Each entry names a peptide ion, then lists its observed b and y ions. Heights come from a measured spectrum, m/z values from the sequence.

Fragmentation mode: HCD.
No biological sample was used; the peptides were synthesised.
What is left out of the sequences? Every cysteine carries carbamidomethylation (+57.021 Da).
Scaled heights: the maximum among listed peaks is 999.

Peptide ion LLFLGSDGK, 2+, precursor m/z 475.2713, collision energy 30
147.113|40 y1+
204.134|70 y2+
227.175|350 b2+
319.161|30 y3+
362.187|30 y7++
374.244|120 b3+
406.193|20 y4+
463.215|380 y5+
576.299|290 y6+
723.367|999 y7+
836.451|140 y8+

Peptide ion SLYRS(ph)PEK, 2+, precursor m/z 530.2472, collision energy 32
147.113|999 y1+
201.123|380 b2+
276.155|90 y2+
373.208|569 y3+
430.189|240 y6++
486.731|130 y7++
520.288|160 b4+
687.286|250 b5+
859.371|360 y6+
913.382|490 b7+

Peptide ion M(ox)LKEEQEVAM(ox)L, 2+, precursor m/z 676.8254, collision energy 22
261.127|90 b2+
279.137|689 y2+
350.174|639 y3+
389.222|30 b3+
449.243|120 y4+
452.708|90 b7++
502.242|290 b8++
518.264|30 b4+
537.760|829 b9++
578.285|50 y5+
611.278|999 b10++
647.307|60 b5+
706.344|40 y6+
775.365|100 b6+
904.408|240 b7+
964.429|20 y8+
1003.477|799 b8+
1074.514|679 b9+
1092.524|40 y9+
1221.549|30 b10+

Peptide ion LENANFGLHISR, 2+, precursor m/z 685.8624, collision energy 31
175.119|150 y1+
243.134|539 b2+
262.151|470 y2+
341.703|20 y6++
357.177|350 b3+
375.235|310 y3+
415.238|60 y7++
428.214|120 b4+
472.259|110 y8++
507.778|120 y9++
512.294|579 y4+
542.257|50 b5+
564.799|320 y10++
625.378|170 y5+
629.320|150 y11++
682.399|999 y6+
689.325|50 b6+
746.347|20 b7+
829.468|589 y7+
859.431|20 b8+
943.511|659 y8+
996.490|80 b9+
1014.548|320 y9+
1109.574|30 b10+
1128.591|509 y10+
1196.606|20 b11+
1257.633|70 y11+

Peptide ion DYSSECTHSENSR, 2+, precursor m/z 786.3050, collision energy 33
175.119|109 y1+
262.151|98 y2+
279.098|489 b2+
365.167|76 y6++
366.130|174 b3+
376.194|239 y3+
415.691|54 y7++
453.162|22 b4+
495.707|250 y8++
505.237|217 y4+
560.228|152 y9++
582.204|87 b5+
592.269|858 y5+
603.744|543 y10++
647.260|999 y11++
728.792|413 y12++
729.327|858 y6+
742.235|33 b6+
830.375|597 y7+
980.341|87 b8+
990.406|717 y8+
1067.373|54 b9+
1119.448|315 y9+
1196.416|22 b10+
1206.480|348 y10+
1293.512|380 y11+
1310.459|22 b11+

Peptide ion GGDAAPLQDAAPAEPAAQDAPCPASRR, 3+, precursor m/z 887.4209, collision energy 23
230.077|35 b3+
301.114|105 b4+
372.151|245 b5+
457.735|53 y8++
582.288|53 b7+
698.841|88 y13++
710.347|35 b8+
763.362|18 y14++
825.374|35 b9+
847.407|456 y16++
882.926|175 y17++
896.411|18 b10+
914.463|53 y8+
918.445|210 y18++
967.448|35 b11+
975.958|298 y19++
1039.987|210 y20++
1096.529|70 y21++
1145.056|999 y22++
1180.574|88 y23++

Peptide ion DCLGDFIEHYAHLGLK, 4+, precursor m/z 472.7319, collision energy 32
147.113|210 y1+
215.655|20 y4++
260.197|80 y2+
276.065|659 b2+
284.184|30 y5++
313.512|40 y8+++
317.218|250 y3+
389.149|20 b3+
401.235|40 y7++
430.302|230 y4+
443.243|200 y11+++
446.170|30 b4+
469.764|460 y8++
481.586|90 y12+++
500.593|120 y13+++
534.285|330 y9++
538.288|40 y14+++
561.197|40 b5+
567.361|140 y5+
590.827|410 y10++
638.398|250 y6+
664.362|500 y11++
708.266|40 b6+
721.875|210 y12++
750.386|999 y13++
801.462|380 y7+
806.928|30 y14++
938.521|220 y8+
1067.563|190 y9+
1180.647|30 y10+

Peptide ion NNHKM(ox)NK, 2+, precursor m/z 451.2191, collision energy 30
147.113|669 y1+
229.093|500 b2+
261.156|410 y2+
337.176|749 y5++
366.152|470 b3+
378.166|50 b6++
394.198|919 y6++
408.191|769 y3+
494.247|280 b4+
536.286|789 y4+
641.282|150 b5+
673.345|999 y5+
755.325|170 b6+

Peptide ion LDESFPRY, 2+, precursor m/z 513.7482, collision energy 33
182.081|110 y1+
229.118|430 b2+
338.182|60 y2+
358.161|50 b3+
435.235|509 y3+
445.193|20 b4+
582.303|310 y4+
669.336|749 y5+
798.378|949 y6+
913.405|999 y7+

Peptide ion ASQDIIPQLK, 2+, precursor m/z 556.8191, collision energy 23
147.113|40 y1+
159.076|70 b2+
260.197|30 y2+
287.135|40 b3+
388.255|20 y3+
402.162|190 b4+
477.785|360 y8++
485.308|999 y4+
515.246|250 b5+
521.301|100 y9++
598.392|450 y5+
628.330|170 b6+
711.476|200 y6+
826.503|430 y7+
954.562|60 y8+
966.525|20 b9+

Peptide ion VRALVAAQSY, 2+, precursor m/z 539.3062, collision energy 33
182.081|809 y1+
256.177|30 b2+
269.113|749 y2+
305.705|70 b6++
341.224|110 b7++
397.172|40 y3+
405.253|10 b8++
440.298|120 b4+
448.769|60 b9++
539.366|450 b5+
610.404|999 b6+
681.441|949 b7+
809.499|879 b8+
896.531|160 b9+

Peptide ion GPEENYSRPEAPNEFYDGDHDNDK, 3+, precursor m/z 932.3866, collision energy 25
155.081|384 b2+
262.140|77 y2+
284.124|384 b3+
376.183|307 y3+
413.167|230 b4+
491.210|230 y4+
527.210|154 b5+
539.707|154 y9++
613.241|230 y10++
615.773|230 b11++
628.269|384 y5+
690.273|154 b6+
721.321|77 b13++
783.311|999 y13++
785.842|461 b14++
800.317|538 y7+
818.829|307 y14++
859.376|307 b15++
915.344|461 y8+
931.877|307 y16++
933.406|461 b8+
940.908|77 b16++
998.421|154 b17++
1009.927|230 y17++
1053.443|615 y18++
1078.407|692 y9+
1084.446|77 b19++
1134.975|461 y19++
1159.501|230 b10+
1191.997|615 y20++
1210.489|154 b21++
1225.476|307 y10+
1230.539|692 b11+
1256.518|538 y21++
1267.510|154 b22++
1321.039|307 y22++
1325.023|77 b23++
1354.518|77 y11+
1565.614|154 y13+